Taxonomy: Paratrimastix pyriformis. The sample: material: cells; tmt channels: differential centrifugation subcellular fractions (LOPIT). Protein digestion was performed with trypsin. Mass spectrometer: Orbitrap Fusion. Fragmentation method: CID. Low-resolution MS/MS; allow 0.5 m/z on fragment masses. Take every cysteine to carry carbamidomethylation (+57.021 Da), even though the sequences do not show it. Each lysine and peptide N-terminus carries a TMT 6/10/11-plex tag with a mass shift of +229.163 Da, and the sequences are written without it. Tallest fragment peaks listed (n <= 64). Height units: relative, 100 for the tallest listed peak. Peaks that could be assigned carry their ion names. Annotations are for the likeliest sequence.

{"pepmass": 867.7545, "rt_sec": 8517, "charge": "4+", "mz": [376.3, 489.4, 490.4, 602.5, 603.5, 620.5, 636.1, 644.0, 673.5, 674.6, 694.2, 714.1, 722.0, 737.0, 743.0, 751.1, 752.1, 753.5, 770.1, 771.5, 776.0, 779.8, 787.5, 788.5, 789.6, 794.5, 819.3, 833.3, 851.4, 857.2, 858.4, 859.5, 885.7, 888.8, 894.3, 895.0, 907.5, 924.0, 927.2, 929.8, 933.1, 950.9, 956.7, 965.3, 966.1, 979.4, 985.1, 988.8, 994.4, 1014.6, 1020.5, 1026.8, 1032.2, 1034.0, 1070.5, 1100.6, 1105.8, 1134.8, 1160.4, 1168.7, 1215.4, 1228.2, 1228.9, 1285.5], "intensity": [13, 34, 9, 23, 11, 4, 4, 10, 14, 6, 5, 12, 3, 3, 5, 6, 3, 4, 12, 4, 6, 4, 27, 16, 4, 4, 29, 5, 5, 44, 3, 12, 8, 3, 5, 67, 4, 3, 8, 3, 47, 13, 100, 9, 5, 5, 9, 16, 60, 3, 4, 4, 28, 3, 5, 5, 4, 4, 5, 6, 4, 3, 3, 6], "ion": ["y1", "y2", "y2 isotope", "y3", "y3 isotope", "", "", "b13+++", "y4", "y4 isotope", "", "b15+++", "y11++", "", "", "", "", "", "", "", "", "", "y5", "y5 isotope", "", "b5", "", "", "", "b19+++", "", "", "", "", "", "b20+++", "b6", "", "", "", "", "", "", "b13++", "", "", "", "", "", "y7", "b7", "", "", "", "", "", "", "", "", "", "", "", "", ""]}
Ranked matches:
1. CVYAALILHDDKAPISVENINAILK | 0.99
Theoretical neutral mass: 3466.9830 Da
Precursor error: +1.7 ppm
Explained intensity: 39%
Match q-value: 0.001
Protein match: 60S acidic ribosomal protein P1 (PAPYR_11748, A0ABQ8U5K9)
Residues: 9-33
Measured neutral mass: 3466.989 Da
Termini: one end was not made by the enzyme
Order taken from the database: C1-A5, L8-A13, S16-E18